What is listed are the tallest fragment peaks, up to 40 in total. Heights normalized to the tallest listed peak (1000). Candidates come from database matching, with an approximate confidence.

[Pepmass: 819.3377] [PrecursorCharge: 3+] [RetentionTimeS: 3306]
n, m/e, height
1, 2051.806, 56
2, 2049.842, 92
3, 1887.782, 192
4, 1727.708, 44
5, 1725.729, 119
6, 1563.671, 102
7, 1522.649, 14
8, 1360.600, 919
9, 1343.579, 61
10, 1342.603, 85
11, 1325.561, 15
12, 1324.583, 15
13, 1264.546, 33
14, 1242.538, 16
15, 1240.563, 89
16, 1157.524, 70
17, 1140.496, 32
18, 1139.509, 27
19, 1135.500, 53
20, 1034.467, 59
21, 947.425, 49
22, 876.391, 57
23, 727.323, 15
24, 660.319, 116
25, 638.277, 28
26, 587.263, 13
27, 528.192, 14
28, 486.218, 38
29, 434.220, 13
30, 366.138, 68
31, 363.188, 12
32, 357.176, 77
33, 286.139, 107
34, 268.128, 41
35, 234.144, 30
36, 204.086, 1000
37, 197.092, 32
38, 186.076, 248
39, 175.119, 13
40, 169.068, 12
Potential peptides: {"M[+15.9949]ATAAETSASEPEAESK with O-linked sugar of composition HexNAc2Hex2 (+730.264 Da); the site is not settled": "90%"}
Precursor neutral mass: 2454.991 Da
Annotation: HexNAc-H2O oxonium (186.076); HexNAc oxonium (204.086); y2 (234.144); y3 (363.188); HexHexNAc oxonium (366.138); y4 (434.220); Hex2HexNAc oxonium (528.192); y6 (660.319); y8 (876.391); y9 (947.425); y10 (1034.467); y11 (1135.500); y12 (1264.546); Y0 (1725.729)

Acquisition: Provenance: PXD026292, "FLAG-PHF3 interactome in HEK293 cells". The sample comes from Homo sapiens. Recorded for this sample: strain: HEK293T; material: cells (anti-FLAG immunoprecipitate); time: 48 h after transfection; extract: glycine eluate, trypsin digest. Proteins were subjected to digestion with trypsin. Instrument: Q Exactive; fragmentation: HCD.